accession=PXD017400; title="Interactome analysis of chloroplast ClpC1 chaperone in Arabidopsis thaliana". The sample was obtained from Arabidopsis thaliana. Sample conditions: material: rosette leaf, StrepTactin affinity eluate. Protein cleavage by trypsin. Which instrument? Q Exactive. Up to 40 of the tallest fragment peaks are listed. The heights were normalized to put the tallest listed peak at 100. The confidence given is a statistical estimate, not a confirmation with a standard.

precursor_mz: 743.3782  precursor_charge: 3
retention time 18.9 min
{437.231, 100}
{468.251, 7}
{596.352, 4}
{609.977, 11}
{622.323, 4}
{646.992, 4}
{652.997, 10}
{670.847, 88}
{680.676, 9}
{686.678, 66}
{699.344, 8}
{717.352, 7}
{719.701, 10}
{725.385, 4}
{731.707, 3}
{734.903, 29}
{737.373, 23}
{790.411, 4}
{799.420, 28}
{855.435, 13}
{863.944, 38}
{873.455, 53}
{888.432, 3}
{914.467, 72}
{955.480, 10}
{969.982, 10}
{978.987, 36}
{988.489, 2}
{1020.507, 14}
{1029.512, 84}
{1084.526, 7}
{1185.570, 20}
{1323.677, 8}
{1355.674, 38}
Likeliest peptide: AVTETEEKPAALDPSSEAARR
Estimated probability: 0.99
Other contenders: none close
Calculated monoisotopic mass: 2227.1081 Da
Backbone bonds with an ion: 11 of 20
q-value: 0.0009
Cleavage: one end was not made by the enzyme
Order not fixed by the main ion series: A10-L12, P14-R21
Fragment ions:
437.231: y8²⁺
622.323: y12²⁺
652.997: y18³⁺
670.847: y13²⁺
686.678: y19³⁺
719.701: y20³⁺
734.903: y14²⁺
737.373: prec-H2O³⁺
790.411: y15-H2O²⁺
799.420: y15²⁺
863.944: y16²⁺
873.455: y8
888.432: b8
914.467: y17²⁺
969.982: y18-H2O²⁺
978.987: y18²⁺
988.489: y9
1020.507: y19-H2O²⁺
1029.512: y19²⁺
1323.677: y13-NH3
1355.674: b13